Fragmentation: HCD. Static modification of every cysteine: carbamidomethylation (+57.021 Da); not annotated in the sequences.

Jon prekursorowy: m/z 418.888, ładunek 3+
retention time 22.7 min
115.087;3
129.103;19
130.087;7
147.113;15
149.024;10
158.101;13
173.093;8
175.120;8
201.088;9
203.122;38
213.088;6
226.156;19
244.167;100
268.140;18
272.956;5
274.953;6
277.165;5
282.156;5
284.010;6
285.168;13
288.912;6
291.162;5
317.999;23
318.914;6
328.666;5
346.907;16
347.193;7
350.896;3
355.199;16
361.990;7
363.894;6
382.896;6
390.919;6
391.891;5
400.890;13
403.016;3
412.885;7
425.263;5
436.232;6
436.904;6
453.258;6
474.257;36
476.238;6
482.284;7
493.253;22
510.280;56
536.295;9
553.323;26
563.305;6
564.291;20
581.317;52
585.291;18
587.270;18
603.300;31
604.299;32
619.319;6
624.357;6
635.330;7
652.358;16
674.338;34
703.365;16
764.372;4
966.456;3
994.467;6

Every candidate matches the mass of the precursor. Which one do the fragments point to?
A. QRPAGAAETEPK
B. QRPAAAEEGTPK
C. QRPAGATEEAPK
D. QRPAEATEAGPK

Candidate A, QRPAGAAETEPK. Match counts for b and y ions: 11 for A, 4 for B, 8 for C and 4 for D.

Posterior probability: 99%
Ion assignments: [(129.103, "y1-H2O"), (130.087, "y1-NH3"), (147.113, "y1"), (173.093, "int AE-CO"), (201.088, "int AE"), (226.156, "y2-H2O"), (244.167, "y2"), (268.140, "b2-NH3"), (282.156, "b6-H2O 2+"), (285.168, "b2"), (291.162, "b6 2+"), (328.666, "y6-H2O 2+"), (355.199, "y3-H2O"), (412.885, "precursor-H2O 3+"), (425.263, "a4"), (436.232, "b4-NH3"), (453.258, "b4"), (474.257, "y4"), (482.284, "a5"), (493.253, "b5-NH3"), (510.280, "b5"), (553.323, "a6"), (563.305, "b6-H2O"), (564.291, "b6-NH3"), (581.317, "b6"), (585.291, "y5-H2O"), (603.300, "y5"), (624.357, "a7"), (635.330, "b7-NH3"), (652.358, "b7"), (674.338, "y6"), (764.372, "b8-NH3"), (994.467, "b10-NH3")]